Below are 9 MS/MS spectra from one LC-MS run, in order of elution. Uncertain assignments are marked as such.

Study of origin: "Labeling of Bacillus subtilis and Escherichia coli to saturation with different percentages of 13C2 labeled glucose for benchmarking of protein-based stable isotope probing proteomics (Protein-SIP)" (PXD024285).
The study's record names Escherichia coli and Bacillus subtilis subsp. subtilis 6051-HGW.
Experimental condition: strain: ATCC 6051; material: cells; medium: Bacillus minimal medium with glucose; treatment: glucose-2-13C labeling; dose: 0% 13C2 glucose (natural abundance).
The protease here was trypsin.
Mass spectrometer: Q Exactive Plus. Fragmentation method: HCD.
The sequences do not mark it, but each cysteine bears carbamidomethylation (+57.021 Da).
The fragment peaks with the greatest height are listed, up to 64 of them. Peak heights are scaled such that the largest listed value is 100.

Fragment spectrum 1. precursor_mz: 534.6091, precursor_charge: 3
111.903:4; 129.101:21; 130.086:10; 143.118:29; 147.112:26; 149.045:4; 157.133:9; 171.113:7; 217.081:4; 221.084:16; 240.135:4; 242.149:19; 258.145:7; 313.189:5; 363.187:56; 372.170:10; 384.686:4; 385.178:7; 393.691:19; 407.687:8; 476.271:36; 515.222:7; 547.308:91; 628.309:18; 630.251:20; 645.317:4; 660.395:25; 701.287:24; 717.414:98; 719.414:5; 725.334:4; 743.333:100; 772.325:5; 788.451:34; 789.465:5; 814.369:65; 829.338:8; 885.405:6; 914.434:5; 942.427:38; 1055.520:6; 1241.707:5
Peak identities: nothing assigned
Candidate sequences: unknown

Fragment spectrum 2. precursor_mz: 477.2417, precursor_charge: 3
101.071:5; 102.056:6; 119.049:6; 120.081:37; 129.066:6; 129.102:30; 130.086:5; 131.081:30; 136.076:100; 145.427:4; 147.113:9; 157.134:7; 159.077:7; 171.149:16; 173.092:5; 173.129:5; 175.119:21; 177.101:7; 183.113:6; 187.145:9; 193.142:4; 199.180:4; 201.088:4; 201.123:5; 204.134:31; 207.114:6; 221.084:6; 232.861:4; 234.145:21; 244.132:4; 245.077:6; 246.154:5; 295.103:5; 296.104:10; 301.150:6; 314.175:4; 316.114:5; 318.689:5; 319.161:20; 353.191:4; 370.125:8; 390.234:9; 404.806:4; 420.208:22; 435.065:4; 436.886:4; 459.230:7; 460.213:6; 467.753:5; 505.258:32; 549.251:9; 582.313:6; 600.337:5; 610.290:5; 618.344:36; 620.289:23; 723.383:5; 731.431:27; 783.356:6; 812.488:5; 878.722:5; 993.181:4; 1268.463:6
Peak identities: nothing assigned
Candidate sequences: no peptide assigned

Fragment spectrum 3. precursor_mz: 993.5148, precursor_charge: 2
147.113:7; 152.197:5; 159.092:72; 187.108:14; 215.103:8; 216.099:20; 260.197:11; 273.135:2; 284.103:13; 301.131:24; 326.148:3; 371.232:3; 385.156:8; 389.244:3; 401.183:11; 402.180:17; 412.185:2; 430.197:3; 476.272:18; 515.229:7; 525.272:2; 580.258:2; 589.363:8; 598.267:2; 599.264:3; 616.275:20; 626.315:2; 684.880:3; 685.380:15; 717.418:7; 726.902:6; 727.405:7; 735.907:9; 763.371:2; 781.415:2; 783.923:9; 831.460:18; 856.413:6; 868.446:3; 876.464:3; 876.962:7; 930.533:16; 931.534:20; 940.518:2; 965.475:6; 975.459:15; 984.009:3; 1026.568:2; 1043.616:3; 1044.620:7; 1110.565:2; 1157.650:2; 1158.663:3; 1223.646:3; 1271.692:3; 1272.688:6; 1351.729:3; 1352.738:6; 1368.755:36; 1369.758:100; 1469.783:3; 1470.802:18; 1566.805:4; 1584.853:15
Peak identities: nothing assigned
Candidate sequences: unassigned

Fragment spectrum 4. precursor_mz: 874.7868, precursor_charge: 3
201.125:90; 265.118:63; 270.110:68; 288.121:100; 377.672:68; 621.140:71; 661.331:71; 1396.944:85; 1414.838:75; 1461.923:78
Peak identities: 201.125 = b2; 661.331 = y5
Candidate sequences: {"SLTNELHTSYTHRPKVPFFYGK": "45%", "another sequence or form": "55%"}

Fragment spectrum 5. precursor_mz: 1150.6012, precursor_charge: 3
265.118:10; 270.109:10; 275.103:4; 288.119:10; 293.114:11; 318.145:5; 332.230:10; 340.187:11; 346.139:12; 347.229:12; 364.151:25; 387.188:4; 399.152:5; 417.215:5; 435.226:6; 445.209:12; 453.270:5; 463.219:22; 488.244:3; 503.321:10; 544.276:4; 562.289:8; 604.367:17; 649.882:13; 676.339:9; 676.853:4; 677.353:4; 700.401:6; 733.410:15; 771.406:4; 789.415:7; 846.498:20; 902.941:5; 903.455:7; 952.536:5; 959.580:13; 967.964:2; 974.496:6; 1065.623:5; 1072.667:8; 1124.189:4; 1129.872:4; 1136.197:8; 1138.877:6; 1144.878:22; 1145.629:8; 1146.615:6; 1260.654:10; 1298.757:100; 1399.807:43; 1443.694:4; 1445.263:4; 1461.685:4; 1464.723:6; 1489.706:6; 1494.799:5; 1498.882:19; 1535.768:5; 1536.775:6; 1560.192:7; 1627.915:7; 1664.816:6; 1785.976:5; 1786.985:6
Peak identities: nothing assigned
Candidate sequences: unassigned

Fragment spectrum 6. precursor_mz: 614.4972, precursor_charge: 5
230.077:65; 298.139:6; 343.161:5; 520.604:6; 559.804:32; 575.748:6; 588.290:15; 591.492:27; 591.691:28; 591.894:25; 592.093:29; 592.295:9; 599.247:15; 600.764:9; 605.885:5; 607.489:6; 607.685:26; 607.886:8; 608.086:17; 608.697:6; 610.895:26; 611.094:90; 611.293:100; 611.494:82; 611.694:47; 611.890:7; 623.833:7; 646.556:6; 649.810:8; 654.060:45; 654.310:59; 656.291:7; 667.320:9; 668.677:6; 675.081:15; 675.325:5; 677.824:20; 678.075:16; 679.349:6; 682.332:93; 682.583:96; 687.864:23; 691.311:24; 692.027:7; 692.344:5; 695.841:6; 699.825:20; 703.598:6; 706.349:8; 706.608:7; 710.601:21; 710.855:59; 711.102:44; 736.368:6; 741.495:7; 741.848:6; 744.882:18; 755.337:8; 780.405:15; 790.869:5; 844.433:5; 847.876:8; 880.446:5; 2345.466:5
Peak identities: nothing assigned
Candidate sequences: no reliable match

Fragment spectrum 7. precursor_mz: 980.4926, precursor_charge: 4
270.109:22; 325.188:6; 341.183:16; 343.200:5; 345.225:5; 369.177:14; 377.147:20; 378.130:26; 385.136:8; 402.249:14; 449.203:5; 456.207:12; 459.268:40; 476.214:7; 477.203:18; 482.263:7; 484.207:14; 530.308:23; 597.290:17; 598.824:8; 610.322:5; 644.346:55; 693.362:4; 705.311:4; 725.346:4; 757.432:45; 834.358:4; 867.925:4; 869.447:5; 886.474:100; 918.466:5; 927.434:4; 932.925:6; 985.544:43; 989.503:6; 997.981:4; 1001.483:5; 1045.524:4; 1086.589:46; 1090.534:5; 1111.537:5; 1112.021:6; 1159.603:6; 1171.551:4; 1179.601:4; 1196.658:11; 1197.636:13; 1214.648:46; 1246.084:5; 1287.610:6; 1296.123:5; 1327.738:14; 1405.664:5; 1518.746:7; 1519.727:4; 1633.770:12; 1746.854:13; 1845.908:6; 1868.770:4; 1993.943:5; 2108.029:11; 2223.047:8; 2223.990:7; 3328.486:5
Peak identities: nothing assigned
Candidate sequences: no reliable match

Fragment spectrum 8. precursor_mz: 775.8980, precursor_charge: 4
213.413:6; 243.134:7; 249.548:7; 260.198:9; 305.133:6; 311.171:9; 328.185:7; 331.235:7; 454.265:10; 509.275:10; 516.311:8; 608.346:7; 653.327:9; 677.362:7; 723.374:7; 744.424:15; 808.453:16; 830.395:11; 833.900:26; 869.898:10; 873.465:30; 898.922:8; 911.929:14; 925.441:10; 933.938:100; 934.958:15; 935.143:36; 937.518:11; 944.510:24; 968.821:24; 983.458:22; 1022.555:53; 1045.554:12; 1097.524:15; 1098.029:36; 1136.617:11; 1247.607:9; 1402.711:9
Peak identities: nothing assigned
Candidate sequences: no confident match

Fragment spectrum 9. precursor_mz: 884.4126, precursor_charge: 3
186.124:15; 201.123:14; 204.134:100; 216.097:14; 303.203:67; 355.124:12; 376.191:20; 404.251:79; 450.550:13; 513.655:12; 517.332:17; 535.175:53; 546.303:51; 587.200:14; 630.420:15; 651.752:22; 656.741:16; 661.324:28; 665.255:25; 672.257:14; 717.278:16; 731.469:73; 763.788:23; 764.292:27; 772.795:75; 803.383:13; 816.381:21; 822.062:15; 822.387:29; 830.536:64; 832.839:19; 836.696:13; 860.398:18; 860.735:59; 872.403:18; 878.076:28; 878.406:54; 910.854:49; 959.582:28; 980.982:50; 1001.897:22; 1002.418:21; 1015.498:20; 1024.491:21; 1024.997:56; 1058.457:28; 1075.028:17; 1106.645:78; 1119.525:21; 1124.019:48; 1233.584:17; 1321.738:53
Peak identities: nothing assigned
Candidate sequences: no peptide assigned